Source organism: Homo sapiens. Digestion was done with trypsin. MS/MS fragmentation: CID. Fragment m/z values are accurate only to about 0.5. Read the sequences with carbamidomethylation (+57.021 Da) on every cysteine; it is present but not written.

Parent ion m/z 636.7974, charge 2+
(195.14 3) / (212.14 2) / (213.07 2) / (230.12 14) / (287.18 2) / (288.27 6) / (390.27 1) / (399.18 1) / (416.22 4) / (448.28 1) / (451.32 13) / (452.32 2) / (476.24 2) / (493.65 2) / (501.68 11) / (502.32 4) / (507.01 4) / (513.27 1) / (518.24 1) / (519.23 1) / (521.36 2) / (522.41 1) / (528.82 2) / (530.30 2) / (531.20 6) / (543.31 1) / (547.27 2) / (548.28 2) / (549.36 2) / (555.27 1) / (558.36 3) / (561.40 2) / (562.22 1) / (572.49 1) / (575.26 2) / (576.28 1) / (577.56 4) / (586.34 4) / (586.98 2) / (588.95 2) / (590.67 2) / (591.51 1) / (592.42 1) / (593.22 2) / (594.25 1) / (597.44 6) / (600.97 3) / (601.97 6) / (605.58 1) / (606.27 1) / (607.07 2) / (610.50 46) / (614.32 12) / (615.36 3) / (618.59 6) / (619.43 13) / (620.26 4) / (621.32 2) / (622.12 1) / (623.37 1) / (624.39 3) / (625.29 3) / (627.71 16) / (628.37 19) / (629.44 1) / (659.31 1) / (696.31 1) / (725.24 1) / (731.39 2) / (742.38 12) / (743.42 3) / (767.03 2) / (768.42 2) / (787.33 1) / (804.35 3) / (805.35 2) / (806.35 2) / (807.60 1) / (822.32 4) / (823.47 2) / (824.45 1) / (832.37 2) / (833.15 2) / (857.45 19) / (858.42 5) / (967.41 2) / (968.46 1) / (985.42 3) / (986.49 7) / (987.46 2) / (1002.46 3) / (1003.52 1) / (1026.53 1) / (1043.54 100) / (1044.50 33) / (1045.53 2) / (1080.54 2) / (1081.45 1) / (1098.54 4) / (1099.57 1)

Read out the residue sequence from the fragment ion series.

Neutral precursor mass: 1271.580 Da, from m/z 636.7974 at charge 2+.

The y ladder begins at 19.018 (water plus a proton) and is read from the C-terminus:
y2 288.27: +269.25 = a gap (could be L/I + R, in either order)
y3 451.32: +163.05 = Y
y4 614.32: +163.00 = Y
y5 742.38: +128.06 = K/Q
y6 857.45: +115.07 = D
y7 986.49: +129.04 = E
y8 1043.54: +57.05 = G
Whole peptide (MH+) minus the last y ion: 229.05 = a gap (could be D + N, or K/Q + T, in either order)

We read the b series from the N-terminus, starting from a proton (1.007):
b2 230.12: +229.11 = a gap (could be D + N, or K/Q + T, in either order)
b3 287.18: +57.06 = G
b4 416.22: +129.04 = E
b5 531.20: +114.98 = D
b7 822.32: +291.12 = a gap (could be C(+57.02) + M, or K/Q + Y, in either order)
b8 985.42: +163.10 = Y
b9 1098.54: +113.12 = L/I
Beyond the last b ion, up to the whole peptide (MH+, less water): 156.04 = R

These singly charged ions give only part of the sequence: [gap 229.11]GED(K/Q)YYLR. L stands for leucine or isoleucine, which have the same mass.

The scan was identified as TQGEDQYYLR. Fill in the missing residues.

Gap 229.11 -> TQ (229.106)
The peptide's calculated mass is 1271.578 Da.

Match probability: 99%
Ions assigned:
288.27: y2 +LR
451.32: y3 +Y
614.32: y4 +Y
742.38: y5 +Q
857.45: y6 +D
986.49: y7 +E
1043.54: y8 +G
586.34: y9^2+ +Q
230.12: b2 +TQ
287.18: b3 +G
416.22: b4 +E
531.20: b5 +D
822.32: b7 +QY
985.42: b8 +Y
1098.54: b9 +L
212.14: b2-18
804.35: b7-18
627.71: precursor-18^2+
452.32: y3 13C
615.36: y4 13C
743.42: y5 13C
823.47: b7 13C
858.42: y6 13C
987.46: y7 13C
1044.50: y8 13C
1099.57: b9 13C